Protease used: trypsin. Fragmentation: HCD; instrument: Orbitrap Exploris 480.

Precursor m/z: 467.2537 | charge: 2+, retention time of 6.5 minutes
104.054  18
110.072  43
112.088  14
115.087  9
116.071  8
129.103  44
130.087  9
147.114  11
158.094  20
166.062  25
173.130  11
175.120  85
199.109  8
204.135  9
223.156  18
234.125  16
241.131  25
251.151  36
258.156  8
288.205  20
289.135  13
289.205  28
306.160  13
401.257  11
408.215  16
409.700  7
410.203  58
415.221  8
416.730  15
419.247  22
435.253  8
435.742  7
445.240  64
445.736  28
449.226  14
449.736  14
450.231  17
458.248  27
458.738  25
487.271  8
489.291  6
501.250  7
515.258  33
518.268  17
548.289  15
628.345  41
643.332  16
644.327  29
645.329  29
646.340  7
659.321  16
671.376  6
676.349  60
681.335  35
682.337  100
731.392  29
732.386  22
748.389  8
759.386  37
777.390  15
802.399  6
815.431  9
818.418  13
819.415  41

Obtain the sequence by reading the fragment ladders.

The neutral mass calculated from the precursor m/z 467.2537 and charge 2+ is 932.493 Da.

y ions, from the C-terminus, starting at water plus a proton (19.018):
y1 175.120: +156.102 = R
y2 306.160: +131.040 = M
y3 419.247: +113.087 = L/I
y4 548.289: +129.042 = E
y5 676.349: +128.060 = Q
End of the y ladder to MH+: 257.15 = possibly E + K, or R + T (order not shown)

b series | from N-terminus | start H+ (1.007):
b2 258.156: +257.149 = possibly E + K, or R + T (order not shown)
b4 515.258: +257.102 = possibly A + W, or E + Q (order not shown)
b5 628.345: +113.087 = L/I
b6 759.386: +131.041 = M
Beyond the last b ion, up to the whole peptide (MH+, less water): 156.10 = R

Partial sequence: [gap 257.149]QELMR. L stands for leucine or isoleucine, which have the same mass.

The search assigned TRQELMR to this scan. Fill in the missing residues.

257.149 = TR (calculated 257.149)
Peptide mass: 932.486 Da (calculated).

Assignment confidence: 0.99
Assignments:
104.054 imm. M
112.088 imm. R-17
158.094 y_1-17
175.120 y_1
241.131 b_2-17
258.156 b_2
289.135 y_2-17
306.160 y_2
408.215 y_6-17^2
416.730 y_6^2
419.247 y_3
458.248 prec-18^2
458.738 prec-17^2
515.258 b_4
548.289 y_4
628.345 b_5
659.321 y_5-17
676.349 y_5
731.392 a_6
759.386 b_6
815.431 y_6-17